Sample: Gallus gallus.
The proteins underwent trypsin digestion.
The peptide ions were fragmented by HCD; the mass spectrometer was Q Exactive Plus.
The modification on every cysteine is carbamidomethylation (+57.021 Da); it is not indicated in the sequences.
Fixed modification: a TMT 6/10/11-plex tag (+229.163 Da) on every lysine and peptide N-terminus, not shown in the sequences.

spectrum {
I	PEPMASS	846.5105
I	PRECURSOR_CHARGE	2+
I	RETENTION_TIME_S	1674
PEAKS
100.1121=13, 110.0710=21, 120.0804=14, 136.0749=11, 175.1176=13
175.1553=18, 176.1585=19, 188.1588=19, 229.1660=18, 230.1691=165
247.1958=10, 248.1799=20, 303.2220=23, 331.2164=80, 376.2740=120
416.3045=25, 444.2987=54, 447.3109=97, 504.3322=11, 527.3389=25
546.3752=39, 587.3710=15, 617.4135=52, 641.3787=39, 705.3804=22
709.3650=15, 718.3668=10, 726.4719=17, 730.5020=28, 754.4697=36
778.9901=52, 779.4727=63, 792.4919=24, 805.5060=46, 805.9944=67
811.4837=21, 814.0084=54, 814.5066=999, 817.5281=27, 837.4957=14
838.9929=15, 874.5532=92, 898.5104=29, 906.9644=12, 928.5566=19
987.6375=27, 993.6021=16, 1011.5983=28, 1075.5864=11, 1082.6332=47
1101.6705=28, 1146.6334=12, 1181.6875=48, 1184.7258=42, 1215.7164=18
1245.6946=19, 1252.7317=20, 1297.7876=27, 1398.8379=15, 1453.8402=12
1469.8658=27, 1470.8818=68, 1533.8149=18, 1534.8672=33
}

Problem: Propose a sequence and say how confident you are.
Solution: TLM(ox)NLGSLAVAK
Assignment confidence: 99%
Alternatives: none found

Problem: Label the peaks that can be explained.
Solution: 230.1691 is whole tag, 303.2220 is a1, 331.2164 is b1, 376.2740 is y1, 416.3045 is a2, 444.2987 is b2, 447.3109 is y2, 527.3389 is b3-CH4SO, 546.3752 is y3, 617.4135 is y4, 641.3787 is b4-CH4SO, 705.3804 is b4, 730.5020 is y5, 811.4837 is b6-CH4SO, 814.5066 is p-CH4SO^2, 817.5281 is y6, 837.4957 is p-H2O^2, 874.5532 is y7, 898.5104 is b7-CH4SO, 987.6375 is y8, 1011.5983 is b8-CH4SO, 1075.5864 is b8, 1082.6332 is b9-CH4SO, 1101.6705 is y9, 1146.6334 is b9, 1245.6946 is b10, 1252.7317 is b11-CH4SO

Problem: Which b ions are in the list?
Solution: b1, b2, b4, b8, b9 and b10.

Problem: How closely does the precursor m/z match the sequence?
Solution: With a calculated m/z of 846.5101, the error comes to +0.4 ppm.

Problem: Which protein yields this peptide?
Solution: Transgelin (TAGLN2, A0A8V1ALH2), residues 222 to 233.

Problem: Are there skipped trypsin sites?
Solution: No site was missed.